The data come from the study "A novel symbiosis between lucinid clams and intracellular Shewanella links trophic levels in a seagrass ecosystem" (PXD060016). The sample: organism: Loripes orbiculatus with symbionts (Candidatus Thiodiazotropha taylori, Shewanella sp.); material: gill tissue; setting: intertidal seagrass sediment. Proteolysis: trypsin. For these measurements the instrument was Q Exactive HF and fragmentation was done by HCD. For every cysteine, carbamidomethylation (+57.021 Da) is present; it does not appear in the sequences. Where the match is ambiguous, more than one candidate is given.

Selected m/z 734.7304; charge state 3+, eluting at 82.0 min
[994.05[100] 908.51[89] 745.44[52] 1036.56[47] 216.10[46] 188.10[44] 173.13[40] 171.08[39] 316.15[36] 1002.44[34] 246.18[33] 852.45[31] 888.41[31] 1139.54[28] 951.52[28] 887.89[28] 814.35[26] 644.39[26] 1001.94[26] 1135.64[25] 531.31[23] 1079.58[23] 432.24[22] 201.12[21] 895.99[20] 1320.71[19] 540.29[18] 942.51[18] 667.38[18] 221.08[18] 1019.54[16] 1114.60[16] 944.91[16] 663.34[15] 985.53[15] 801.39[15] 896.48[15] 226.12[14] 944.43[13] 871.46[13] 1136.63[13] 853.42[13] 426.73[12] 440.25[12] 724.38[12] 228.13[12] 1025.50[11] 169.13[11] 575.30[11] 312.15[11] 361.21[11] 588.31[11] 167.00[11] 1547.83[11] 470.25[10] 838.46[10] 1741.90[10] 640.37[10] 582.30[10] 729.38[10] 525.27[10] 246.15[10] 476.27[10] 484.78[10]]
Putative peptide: NTPVDKGGIGQVQYTLVADVK [99%]
Modifications: none; Chemical formula: C97H160N26O32; Mass error: +0.1 ppm; Matched intensity: 48%; Bond coverage: 15 of 20; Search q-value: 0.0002; Order not fixed by the main ion series: N1-T2, P3-V4, G7-I9, V20-K21
Peak assignments: 246.18: y2, 361.21: y3, 432.24: y4, 531.31: y5, 644.39: y6, 745.44: y7, 908.51: y8, 1036.56: y9, 1135.64: y10, 1320.71: y12, 1547.83: y15, 838.46: y16²⁺, 895.99: y17²⁺, 994.05: y19²⁺, 216.10: b2, 470.25: b10²⁺, 729.38: b14²⁺, 1019.54: y9-NH3, 985.53: y19-NH3²⁺, 525.27: b11-H2O²⁺, 575.30: b12-NH3²⁺, 188.10: a2, 228.13: internal QV, 312.15: internal PVD, 440.25: internal PVDK